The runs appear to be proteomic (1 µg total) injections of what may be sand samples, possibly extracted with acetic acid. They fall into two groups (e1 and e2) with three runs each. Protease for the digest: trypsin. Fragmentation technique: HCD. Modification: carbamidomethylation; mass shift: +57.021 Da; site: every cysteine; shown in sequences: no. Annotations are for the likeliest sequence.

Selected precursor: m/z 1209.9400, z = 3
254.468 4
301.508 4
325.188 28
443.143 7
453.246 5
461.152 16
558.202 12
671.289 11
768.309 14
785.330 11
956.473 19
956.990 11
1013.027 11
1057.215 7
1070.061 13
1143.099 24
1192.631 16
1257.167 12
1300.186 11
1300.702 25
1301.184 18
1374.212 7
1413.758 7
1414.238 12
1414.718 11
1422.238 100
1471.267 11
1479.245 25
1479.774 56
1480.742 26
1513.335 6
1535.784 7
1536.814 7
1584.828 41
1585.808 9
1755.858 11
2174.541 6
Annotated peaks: {"int. PIN": 325.188, "b4-18": 443.143, "b4": 461.152, "b5": 558.202, "b6": 671.289, "b7-17": 768.309, "b7": 785.330, "y16^2+": 956.473, "y17^2+": 1013.027, "y19^2+": 1143.099, "y20^2+": 1192.631, "y22^2+": 1300.186, "y24^2+": 1422.238, "y25^2+": 1479.245, "y26^2+": 1535.784, "y15": 1755.858}
Proposed sequence: TDEDPINPFSQVFILRPNNQGSYFIGNEIFR, probability 0.90
Molecular formula: C165H243N43O50
Theoretical neutral mass: 3626.7794 Da
Matched intensity: 52%
Cleavages seen: 10 of 30
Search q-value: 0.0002
Observed mass: 3626.798 Da
Stretches of unproven order: T1-D4, P8-F9, S10-Q11, F13-I14, P17-R31